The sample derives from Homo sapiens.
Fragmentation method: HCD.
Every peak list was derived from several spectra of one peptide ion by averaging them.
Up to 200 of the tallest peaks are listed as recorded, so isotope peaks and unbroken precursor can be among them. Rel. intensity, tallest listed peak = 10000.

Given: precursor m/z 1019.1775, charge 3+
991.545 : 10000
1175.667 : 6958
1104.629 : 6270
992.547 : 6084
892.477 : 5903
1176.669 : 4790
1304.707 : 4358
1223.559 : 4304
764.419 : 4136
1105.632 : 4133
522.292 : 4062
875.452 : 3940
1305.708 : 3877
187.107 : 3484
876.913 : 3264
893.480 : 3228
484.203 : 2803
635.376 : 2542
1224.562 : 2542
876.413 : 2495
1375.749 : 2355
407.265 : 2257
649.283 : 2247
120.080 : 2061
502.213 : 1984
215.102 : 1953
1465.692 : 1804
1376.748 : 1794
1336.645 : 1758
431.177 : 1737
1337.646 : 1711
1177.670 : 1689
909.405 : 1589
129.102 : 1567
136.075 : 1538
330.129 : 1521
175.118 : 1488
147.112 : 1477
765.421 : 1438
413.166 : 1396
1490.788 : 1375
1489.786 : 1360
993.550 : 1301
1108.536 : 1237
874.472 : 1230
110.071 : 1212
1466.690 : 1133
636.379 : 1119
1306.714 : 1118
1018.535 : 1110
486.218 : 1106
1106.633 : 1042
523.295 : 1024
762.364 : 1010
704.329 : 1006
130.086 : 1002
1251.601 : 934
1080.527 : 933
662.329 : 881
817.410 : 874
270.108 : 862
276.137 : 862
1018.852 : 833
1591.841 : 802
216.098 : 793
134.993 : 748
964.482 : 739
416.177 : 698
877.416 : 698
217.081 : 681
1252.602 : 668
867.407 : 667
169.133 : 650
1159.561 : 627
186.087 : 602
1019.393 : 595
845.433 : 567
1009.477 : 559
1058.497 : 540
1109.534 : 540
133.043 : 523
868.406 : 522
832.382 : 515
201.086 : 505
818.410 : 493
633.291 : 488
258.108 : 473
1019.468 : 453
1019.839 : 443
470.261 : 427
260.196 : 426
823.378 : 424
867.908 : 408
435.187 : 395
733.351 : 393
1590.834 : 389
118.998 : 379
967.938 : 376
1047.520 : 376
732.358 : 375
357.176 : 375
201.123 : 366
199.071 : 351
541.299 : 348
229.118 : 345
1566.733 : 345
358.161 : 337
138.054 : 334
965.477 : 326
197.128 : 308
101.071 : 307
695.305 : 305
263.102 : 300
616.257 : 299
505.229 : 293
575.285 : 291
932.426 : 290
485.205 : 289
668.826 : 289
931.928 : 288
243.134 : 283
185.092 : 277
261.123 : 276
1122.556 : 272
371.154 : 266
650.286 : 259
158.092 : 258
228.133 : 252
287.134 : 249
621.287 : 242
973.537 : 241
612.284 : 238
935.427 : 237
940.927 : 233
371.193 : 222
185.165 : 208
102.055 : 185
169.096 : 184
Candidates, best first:
1. DVDTAFLM(ox)KADLETNAEALVQEIDFLK	0.99
PTMs: oxidation on M8 | Calculated mass: 3054.5107 Da | Backbone bonds with an ion: 24 of 26 | Protein: Keratin, type II cuticular Hb2 (KRT82, Q9NSB4) | Taxon: Homo sapiens | Order not shown by the fragments: D1-V2, K9-A10
Explained peaks:
* 101.071 = immonium Q
* 102.055 = immonium E
* 120.080 = immonium F
* 129.102 = y1-H2O
* 130.086 = y1-NH3
* 147.112 = y1
* 158.092 = int. NA-CO
* 186.087 = int. NA
* 187.107 = a2
* 199.071 = int. DT-H2O
* 201.086 = int. AE
* 201.123 = int. DL-CO
* 215.102 = b2
* 216.098 = int. TN
* 217.081 = int. DT
* 228.133 = int. VQ
* 229.118 = int. DL
* 243.134 = int. LE
* 258.108 = int. QE
* 260.196 = y2
* 261.123 = int. LM(ox)
* 263.102 = int. DF
* 276.137 = int. M(ox)K
* 287.134 = int. TNA
* 330.129 = b3
* 357.176 = int. VQE
* 358.161 = int. DLE
* 371.193 = int. QEI
* 407.265 = y3
* 413.166 = b4-H2O
* 416.177 = int. ETNA
* 431.177 = b4
* 435.187 = int. DTAF
* 470.261 = int. LVQE
* 484.203 = b5-H2O
* 485.205 = b5-H2O iso1
* 486.218 = int. QEID
* 502.213 = b5
* 505.229 = int. EIDF
* 522.292 = y4
* 523.295 = y4 iso1
* 612.284 = b11 2+
* 621.287 = a6
* 635.376 = y5
* 636.379 = y5 iso1
* 649.283 = b6
* 650.286 = b6 iso1
* 668.826 = b12 2+
* 733.351 = b13 2+
* 762.364 = b7
* 764.419 = y6
* 765.421 = y6 iso1
* 832.382 = b15-NH3 2+
* 867.407 = b16-H2O 2+
* 867.908 = b16-H2O 2+ iso1
* 868.406 = b16-H2O 2+ iso2
* 874.472 = y7-H2O
* 875.452 = y7-NH3
* 876.413 = b16 2+
* 876.913 = b16 2+ iso1
* 877.416 = b16 2+ iso2
* 892.477 = y7
* 893.480 = y7 iso1
* 909.405 = b8
* 931.928 = b17-H2O 2+
* 932.426 = b17-H2O 2+ iso1
* 940.927 = b17 2+
* 967.938 = b18-NH3 2+
* 973.537 = y8-H2O
* 991.545 = y8
* 992.547 = y8 iso1
* 993.550 = y8 iso2
* 1080.527 = a10
* 1104.629 = y9
* 1105.632 = y9 iso1
* 1106.633 = y9 iso2
* 1108.536 = b10
* 1109.534 = b10 iso1
* 1159.561 = b11-CH4SO
* 1175.667 = y10
* 1176.669 = y10 iso1
* 1177.670 = y10 iso2
* 1223.559 = b11
* 1224.562 = b11 iso1
* 1304.707 = y11
* 1305.708 = y11 iso1
* 1306.714 = y11 iso2
* 1336.645 = b12
* 1337.646 = b12 iso1
* 1375.749 = y12
* 1376.748 = y12 iso1
* 1465.692 = b13
* 1466.690 = b13 iso1
* 1489.786 = y13
* 1490.788 = y13 iso1
* 1566.733 = b14
* 1590.834 = y14